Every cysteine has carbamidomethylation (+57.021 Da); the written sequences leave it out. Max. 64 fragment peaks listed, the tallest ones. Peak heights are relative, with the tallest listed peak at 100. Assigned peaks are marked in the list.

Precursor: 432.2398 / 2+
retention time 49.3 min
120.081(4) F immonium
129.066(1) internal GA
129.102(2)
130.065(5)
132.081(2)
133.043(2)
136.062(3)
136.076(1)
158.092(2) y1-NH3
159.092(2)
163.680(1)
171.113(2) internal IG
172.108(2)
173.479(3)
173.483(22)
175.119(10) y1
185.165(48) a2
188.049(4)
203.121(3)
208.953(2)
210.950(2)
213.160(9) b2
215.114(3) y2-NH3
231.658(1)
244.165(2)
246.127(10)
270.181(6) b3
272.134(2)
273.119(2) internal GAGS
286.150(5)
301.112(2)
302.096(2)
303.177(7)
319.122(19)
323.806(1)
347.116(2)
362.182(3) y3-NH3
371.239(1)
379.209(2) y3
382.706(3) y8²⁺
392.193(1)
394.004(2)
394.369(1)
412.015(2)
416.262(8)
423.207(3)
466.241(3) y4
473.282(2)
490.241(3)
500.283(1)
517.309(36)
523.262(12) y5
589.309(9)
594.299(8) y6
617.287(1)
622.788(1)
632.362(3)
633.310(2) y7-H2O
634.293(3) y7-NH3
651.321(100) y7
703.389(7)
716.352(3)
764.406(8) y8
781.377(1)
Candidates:
#1 VIGAGSFGR (very high, 99%)
Elemental formula: C38H62N12O11
Precursor mass error: -1.2 ppm
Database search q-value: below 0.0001
Protein's organism: Chlamydomonas reinhardtii

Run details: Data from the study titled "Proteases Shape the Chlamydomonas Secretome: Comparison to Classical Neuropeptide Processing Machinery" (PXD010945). The origin of the sample is Chlamydomonas reinhardtii. Recorded for this sample: material: soluble secretome of mating gametes; extract: SDS-PAGE gel slice, tryptic digest. Proteins were cut into peptides with trypsin. The instrument was Orbitrap Fusion, and the fragmentation method was HCD.